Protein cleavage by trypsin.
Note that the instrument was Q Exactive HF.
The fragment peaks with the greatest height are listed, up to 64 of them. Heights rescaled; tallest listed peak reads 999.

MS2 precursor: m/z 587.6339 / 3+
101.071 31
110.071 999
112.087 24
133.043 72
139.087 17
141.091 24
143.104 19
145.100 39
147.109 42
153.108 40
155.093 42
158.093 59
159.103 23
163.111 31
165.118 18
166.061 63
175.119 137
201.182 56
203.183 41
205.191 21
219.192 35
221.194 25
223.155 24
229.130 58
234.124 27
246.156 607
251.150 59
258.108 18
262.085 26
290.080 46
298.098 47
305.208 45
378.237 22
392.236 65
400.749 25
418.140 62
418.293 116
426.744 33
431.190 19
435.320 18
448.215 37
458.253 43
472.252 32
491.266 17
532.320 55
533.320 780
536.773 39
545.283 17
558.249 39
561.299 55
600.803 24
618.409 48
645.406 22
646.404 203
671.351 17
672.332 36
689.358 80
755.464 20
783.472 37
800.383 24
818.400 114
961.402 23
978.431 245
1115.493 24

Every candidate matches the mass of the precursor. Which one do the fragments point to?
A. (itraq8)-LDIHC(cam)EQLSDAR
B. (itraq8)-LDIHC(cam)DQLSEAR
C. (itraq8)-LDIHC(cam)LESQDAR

Option A. b and y ions matched: 17 for A, 12 for B and 12 for C.

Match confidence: 99%
Fragment assignments: immonium Q (101.071); immonium H (110.071); immonium R-NH3 (112.087); immonium C(cam) (133.043); y1-NH3 (158.093); y1 (175.119); IH-CO internal (223.155); y2-NH3 (229.130); y2 (246.156); IH internal (251.150); EQ internal (258.108); C(cam)E-CO internal (262.085); C(cam)E internal (290.080); HC(cam) internal (298.098); b4 2+ (392.236); C(cam)EQ internal (418.140); b1 (418.293); y4-NH3 (431.190); y4 (448.215); b5 2+ (472.252); b2 (533.320); b6 2+ (536.773); y9 2+ (558.249); y5 (561.299); b7 2+ (600.803); a3 (618.409); b3 (646.404); y6-H2O (671.351); y6-NH3 (672.332); y6 (689.358); b4 (783.472); y7-H2O (800.383); y7 (818.400); y8-NH3 (961.402); y8 (978.431); y9 (1115.493)